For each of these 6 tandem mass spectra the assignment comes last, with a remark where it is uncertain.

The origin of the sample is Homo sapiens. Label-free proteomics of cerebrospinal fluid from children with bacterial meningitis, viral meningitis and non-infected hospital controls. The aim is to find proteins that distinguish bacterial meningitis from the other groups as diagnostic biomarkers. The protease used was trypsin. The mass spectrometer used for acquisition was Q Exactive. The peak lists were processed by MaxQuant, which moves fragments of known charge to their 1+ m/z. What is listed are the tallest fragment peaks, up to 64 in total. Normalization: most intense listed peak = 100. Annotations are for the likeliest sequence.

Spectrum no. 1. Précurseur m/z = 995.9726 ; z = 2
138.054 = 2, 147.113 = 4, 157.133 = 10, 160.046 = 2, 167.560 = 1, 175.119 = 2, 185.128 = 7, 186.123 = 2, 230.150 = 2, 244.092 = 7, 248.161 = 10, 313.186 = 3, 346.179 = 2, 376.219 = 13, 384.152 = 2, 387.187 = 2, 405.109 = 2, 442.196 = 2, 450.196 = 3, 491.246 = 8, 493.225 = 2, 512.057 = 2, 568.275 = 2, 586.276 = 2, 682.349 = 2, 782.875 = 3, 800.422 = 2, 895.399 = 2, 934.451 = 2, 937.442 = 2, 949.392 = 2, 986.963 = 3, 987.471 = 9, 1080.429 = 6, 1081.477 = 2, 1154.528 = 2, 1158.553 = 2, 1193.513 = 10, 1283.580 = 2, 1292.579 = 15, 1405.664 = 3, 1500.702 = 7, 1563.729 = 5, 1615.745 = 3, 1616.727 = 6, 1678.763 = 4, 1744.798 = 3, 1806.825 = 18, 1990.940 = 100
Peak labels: 147.113 y1+ +K | 248.161 y2+ +T | 376.219 y4+ +GA | 491.246 y5+ +D | 949.392 y9+ | 1080.429 y10+ +M | 1193.513 y11+ +L | 1292.579 y12+ +V | 1405.664 y13+ +I | 1563.729 y15+ +GT | 1678.763 y16+ +D | 1806.825 y17+ +Q | 185.128 b2+ +AI | 313.186 b3+ +Q | 1500.702 b14+ | 230.150 y2-H2O+ | 895.399 y17-NH3++ | 568.275 b6-H2O+ | 157.133 a2+ | 986.963 precursor-H2O++ | 1990.940 precursor+ | 244.092 internal QD | 387.187 internal DGTI
Call: AIQDGTIVLMGTYDDGATK with a sodium ion in place of a proton (+21.982 Da) (unlocalised)
Reliability: good, 90%
Neutral mass: 1989.931 Da

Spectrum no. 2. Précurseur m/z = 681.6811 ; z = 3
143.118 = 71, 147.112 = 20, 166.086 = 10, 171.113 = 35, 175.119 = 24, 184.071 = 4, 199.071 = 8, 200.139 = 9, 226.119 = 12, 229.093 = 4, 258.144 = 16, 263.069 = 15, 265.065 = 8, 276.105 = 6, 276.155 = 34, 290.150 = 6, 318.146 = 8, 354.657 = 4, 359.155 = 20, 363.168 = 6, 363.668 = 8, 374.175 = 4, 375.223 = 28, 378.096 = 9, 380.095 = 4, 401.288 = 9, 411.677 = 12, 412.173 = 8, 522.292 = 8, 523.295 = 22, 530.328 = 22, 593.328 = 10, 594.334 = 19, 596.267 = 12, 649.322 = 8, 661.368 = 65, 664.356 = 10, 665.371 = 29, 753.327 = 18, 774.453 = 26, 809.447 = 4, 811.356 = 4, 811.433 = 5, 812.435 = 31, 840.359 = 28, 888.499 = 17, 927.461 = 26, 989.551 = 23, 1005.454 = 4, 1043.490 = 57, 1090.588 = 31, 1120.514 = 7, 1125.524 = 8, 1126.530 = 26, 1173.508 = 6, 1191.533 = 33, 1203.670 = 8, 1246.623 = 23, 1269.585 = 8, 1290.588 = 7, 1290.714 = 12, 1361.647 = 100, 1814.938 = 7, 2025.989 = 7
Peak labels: 175.119 y1+ +R | 401.288 y3+ +IL | 530.328 y4+ +E | 661.368 y5+ +M | 774.453 y6+ +I | 888.499 y7+ +N | 989.551 y8+ +T | 1090.588 y9+ +T | 1203.670 y10+ +L | 1290.714 y11+ +S | 1814.938 y15+ | 229.093 b2+ +NN | 753.327 b6+ | 840.359 b7+ +S | 1269.585 b11+ | 593.328 y10-H2O++ | 411.677 b7-H2O++ | 412.173 b7-NH3++ | 374.175 internal IME
Call: NNKDSH[Carbamidomethyl]SLTTNIMEILR
Reliability: speculative, 35%
Competing matches: NNK[Carbamidomethyl]DSHSLTTNIMEILR (speculative, 25%); NNKD[Carbamidomethyl]SHSLTTNIMEILR (speculative, 10%); [Carbamidomethyl]-NNKDSHSLTTNIMEILR (speculative, 5%)
The fragments leave the site open.
Neutral mass: 2042.021 Da

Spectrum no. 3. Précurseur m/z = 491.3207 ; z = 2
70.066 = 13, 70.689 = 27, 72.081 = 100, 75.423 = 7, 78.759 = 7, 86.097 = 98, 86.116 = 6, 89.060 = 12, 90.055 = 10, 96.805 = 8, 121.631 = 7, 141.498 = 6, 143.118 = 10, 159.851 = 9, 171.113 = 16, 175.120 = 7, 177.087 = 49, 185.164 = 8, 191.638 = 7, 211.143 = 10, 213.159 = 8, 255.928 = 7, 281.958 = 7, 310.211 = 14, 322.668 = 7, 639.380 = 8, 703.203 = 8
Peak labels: 90.055 y1+ +A | 177.087 y2+ +S | 171.113 b2+ +AV | 143.118 a2+ | 185.164 internal VI-CO | 211.143 internal IP | 213.159 internal VI | 310.211 internal VIP | 70.066 imm(P) | 72.081 imm(V) | 86.097 imm(L/I)
Call: AVIPLVIVSA
Reliability: speculative, 35%
Neutral mass: 980.627 Da

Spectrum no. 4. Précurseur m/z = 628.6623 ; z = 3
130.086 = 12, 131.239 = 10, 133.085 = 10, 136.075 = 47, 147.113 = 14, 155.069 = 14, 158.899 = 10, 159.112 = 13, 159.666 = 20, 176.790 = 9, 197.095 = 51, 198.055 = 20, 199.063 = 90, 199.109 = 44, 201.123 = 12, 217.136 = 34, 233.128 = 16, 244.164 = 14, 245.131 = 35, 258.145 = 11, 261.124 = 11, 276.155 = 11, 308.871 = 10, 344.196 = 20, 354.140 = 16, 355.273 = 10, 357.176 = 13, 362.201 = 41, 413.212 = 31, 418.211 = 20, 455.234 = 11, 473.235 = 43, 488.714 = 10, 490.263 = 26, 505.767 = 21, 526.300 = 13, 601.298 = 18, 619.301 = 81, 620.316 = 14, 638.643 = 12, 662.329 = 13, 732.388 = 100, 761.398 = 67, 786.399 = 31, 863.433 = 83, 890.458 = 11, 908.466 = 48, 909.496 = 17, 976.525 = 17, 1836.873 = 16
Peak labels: 147.113 y1+ +K | 362.201 y3+ +NT | 490.263 y4+ +Q | 619.301 y5+ +E | 732.388 y6+ +I | 863.433 y7+ +M | 976.525 y8+ +L | 418.211 b3+ +[Formyl]-FNK | 662.329 b5+ +PF | 761.398 b6+ +V | 908.466 b7+ +F | 130.086 y1-NH3+ | 344.196 y3-H2O+ | 473.235 y4-NH3+ | 601.298 y5-H2O+ | 890.458 b7-H2O+ | 217.136 internal LM-CO | 245.131 internal LM
Call: [Formyl]-FNKPFVFLMIEQNTK
Reliability: good, 85%
Calculated mass: 1882.9651 Da
Precursor error: -0.0 ppm
Neutral mass: 1882.965 Da

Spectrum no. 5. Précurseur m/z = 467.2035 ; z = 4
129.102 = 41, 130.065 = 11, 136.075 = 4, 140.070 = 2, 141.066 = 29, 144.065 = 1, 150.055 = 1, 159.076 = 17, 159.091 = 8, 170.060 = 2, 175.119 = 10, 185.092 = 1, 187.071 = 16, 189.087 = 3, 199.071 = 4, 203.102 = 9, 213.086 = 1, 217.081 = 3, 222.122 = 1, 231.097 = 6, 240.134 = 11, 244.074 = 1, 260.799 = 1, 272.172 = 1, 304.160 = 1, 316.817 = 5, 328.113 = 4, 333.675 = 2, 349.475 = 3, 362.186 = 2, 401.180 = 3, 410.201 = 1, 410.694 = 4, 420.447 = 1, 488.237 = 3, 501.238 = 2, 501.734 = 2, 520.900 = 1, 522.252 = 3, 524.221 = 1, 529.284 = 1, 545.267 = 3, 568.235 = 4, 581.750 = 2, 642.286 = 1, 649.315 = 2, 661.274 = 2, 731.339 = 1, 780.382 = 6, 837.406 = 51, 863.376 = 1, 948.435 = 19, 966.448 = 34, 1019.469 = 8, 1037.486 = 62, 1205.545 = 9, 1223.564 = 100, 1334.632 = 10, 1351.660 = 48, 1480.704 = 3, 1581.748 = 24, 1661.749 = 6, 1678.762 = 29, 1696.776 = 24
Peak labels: 175.119 y1+ +R | 304.160 y2+ +E | 568.235 y10++ | 661.274 y11++ +W | 187.071 b2+ +AD | 731.339 b6+ | 222.122 y3-NH3++ | 529.284 y4-H3PO4+ | 333.675 y5-H3PO4++ | 362.186 y6-H3PO4++ | 780.382 y7-H3PO4+ | 837.406 y8-H3PO4+ | 966.448 y9-H3PO4+ | 1037.486 y10-H3PO4+ | 1223.564 y11-H3PO4+ | 1351.660 y12-H3PO4+ | 1480.704 y13-H3PO4+ | 1581.748 y14-H3PO4+ | 1696.776 y15-H3PO4+ | 159.076 a2+ | 189.087 internal DT-CO | 199.071 internal DT-H2O | 203.102 internal TE-CO | 213.086 internal TE-H2O | 217.081 internal DT | 231.097 internal TE | 545.267 internal TEKW | 159.091 imm(W)
Call: ADTEKWAEGGGHS[Phospho]RER
Reliability: firm, 98%
Calculated mass: 1864.7854 Da
Precursor error: -0.2 ppm
Neutral mass: 1864.785 Da

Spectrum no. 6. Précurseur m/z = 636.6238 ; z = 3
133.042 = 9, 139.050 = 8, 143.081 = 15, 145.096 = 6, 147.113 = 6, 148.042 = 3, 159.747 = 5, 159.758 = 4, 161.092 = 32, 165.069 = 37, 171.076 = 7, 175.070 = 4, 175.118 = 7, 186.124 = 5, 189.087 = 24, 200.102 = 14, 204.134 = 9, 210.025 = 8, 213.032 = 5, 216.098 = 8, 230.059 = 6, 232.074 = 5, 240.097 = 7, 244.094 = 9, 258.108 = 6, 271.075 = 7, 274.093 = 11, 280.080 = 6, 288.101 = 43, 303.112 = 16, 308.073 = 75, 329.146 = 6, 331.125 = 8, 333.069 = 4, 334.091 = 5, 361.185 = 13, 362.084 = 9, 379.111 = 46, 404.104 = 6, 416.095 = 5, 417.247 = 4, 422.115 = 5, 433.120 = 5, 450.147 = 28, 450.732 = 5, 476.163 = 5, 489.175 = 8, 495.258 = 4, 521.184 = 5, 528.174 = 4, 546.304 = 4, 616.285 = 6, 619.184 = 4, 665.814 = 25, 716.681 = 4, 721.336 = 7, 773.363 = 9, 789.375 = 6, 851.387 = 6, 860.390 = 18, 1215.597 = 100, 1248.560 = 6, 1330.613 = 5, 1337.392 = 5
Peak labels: 147.113 y1+ +K | 204.134 y2+ +G | 546.304 y5+ +RGE | 789.375 y7+ +QD | 495.258 y9++ +SL | 1215.597 y11+ +PE | 1330.613 y12+ +D | 665.814 y12++ | 773.363 y14++ +SQ | 860.390 y16++ +SS | 189.087 b2+ +TS | 186.124 y2-H2O+ | 721.336 y13-NH3++ | 851.387 y16-H2O++ | 171.076 b2-H2O+ | 258.108 b3-H2O+ | 161.092 a2+ | 244.094 internal GEG | 331.125 internal SQD
Call: TSSSSQDPESLQDRGEGK
Reliability: firm, 99%
Calculated mass: 1906.8504 Da
Precursor error: -0.5 ppm
Neutral mass: 1906.850 Da
Specificity: one end was not made by the enzyme